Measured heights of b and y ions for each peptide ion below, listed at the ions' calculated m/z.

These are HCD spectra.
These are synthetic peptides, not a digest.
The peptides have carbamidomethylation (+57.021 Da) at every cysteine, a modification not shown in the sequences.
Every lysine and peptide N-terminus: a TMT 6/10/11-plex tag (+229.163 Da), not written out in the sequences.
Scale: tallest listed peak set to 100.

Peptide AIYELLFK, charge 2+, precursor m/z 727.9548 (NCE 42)
301.207 100 b1
376.276 42 y1
414.291 56 b2
523.344 40 y2
577.355 26 b3
636.428 22 y3
706.397 64 b4
749.512 13 y4
819.481 34 b5
878.555 7 y5
932.565 12 b6
1041.618 9 y6
1079.634 2 b7
1154.702 3 y7

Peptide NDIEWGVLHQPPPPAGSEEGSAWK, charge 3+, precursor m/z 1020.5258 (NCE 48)
344.213 14 b1
376.276 23 y1
459.240 100 b2
562.355 16 y2
572.324 31 b3
633.392 9 y3
701.367 61 b4
720.424 4 y4
722.867 3 y12++
777.446 11 y5
887.446 17 b5
906.488 4 y6
944.468 60 b6
1035.531 2 y7
1043.536 17 b7
1122.563 2 y8
1156.620 4 b8
1179.584 3 y9
1250.621 2 y10
1347.674 3 y11

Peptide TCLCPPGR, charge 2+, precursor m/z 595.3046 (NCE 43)
175.119 63 y1
329.193 21 y3
331.218 20 b1
426.246 86 y4
491.249 100 b2
586.277 25 y5
604.333 77 b3
699.361 26 y6
764.363 49 b4
859.391 22 y7
1015.490 20 b7

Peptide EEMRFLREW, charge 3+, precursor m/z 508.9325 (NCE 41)
205.097 10 y1
334.140 2 y2
359.213 52 b1
388.202 33 b4++
453.751 2 y6++
461.736 12 b5++
488.255 100 b2
490.241 14 y3
518.278 16 b6++
519.271 29 y7++
583.792 9 y8++
603.325 24 y4
619.296 17 b3
750.393 32 y5
1035.549 2 b6
1166.578 1 y8

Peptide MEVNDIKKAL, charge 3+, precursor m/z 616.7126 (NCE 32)
361.211 8 b1
459.331 4 y4++
490.253 8 b2
515.873 100 y5++
589.322 8 b3
630.408 4 y7++
644.870 4 b7++
679.942 12 y8++
744.464 8 y9++
818.392 33 b5

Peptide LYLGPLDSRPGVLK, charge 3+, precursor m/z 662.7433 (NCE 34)
343.254 7 b1
371.755 4 y5++
376.276 4 y1
489.360 2 y2
493.321 100 y7++
506.318 5 b2
619.402 5 b3
622.864 9 b9++
655.903 2 y10++
676.423 5 b4
684.414 7 y11++
740.956 4 y12++
742.502 9 y5
822.488 7 y13++
1001.587 15 b7

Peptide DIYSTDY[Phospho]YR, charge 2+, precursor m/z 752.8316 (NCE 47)
175.119 53 y1
338.182 11 y2
345.197 100 b1
458.281 31 b2
581.212 22 y3
621.345 16 b3
696.239 2 y4
708.377 6 b4
797.287 2 y5
809.424 2 b5
884.319 3 y6
924.451 14 b6
1047.382 2 y7
1160.466 3 y8

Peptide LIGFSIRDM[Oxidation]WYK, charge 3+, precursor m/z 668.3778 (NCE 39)
343.254 100 b1
363.213 3 y3++
376.276 81 y1
456.338 41 b2
508.826 20 b7++
513.360 29 b3
539.339 78 y2
566.340 53 b8++
639.858 4 b9++
660.428 27 b4
725.418 35 y3
747.460 40 b5
774.398 8 y10++
830.940 9 y11++
860.544 10 b6
872.454 5 y4
1131.672 3 b8
1627.850 3 b11

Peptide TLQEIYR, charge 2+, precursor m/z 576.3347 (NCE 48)
175.119 100 y1
331.218 49 b1
338.182 16 y2
444.302 45 b2
451.266 15 y3
572.361 45 b3
580.309 4 y4
701.403 32 b4
708.367 4 y5
814.487 2 b5
821.452 4 y6

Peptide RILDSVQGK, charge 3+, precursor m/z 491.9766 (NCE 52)
188.642 3 y1++
193.639 55 b1++
217.152 4 y2++
250.181 9 b2++
306.723 13 b3++
364.237 100 b4++
376.276 40 y1
386.271 38 b1
407.753 7 b5++
433.297 57 y2
499.355 7 b2
561.356 16 y3
612.439 9 b3
660.424 3 y4
727.466 47 b4
814.498 8 b5

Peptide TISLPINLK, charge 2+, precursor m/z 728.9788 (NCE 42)
331.218 80 b1
376.276 81 y1
489.360 32 y2
531.334 100 b3
603.403 31 y3
644.418 36 b4
716.487 5 y4
741.471 3 b5
813.540 36 y5
854.555 3 b6
926.624 2 y6
1013.656 5 y7

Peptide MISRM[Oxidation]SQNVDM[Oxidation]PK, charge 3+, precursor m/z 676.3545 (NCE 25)
237.168 2 y2++
310.686 1 y3++
359.218 2 b4++
361.211 4 b1
376.276 5 y1
432.735 2 b5++
473.328 18 y2
476.251 2 b6++
540.281 2 b7++
597.302 5 b8++
620.364 39 y3
646.836 10 b9++
704.350 100 b10++
733.868 1 y10++
735.391 11 y4
777.384 3 y11++
777.867 13 b11++
833.926 8 y12++
1076.561 1 y7

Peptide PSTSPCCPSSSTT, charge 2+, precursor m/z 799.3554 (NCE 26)
120.066 1 y1
221.113 11 y2
308.145 3 y3
395.177 3 y4
414.255 2 b2
515.303 8 b3
579.262 44 y6
602.335 42 b4
739.293 8 y7
859.418 29 b6
996.376 14 y9
1019.449 100 b7
1083.408 2 y10
1203.534 13 b9
1290.566 15 b10
1377.598 7 b11

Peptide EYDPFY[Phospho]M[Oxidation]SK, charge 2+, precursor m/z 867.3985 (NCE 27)
359.213 12 b1
376.276 6 y1
463.308 3 y2
522.276 9 b2
549.251 1 y6++
610.343 2 y3
637.303 100 b3
881.424 1 b5
1097.494 42 y6
1124.454 2 b6
1212.521 3 y7
1375.584 3 y8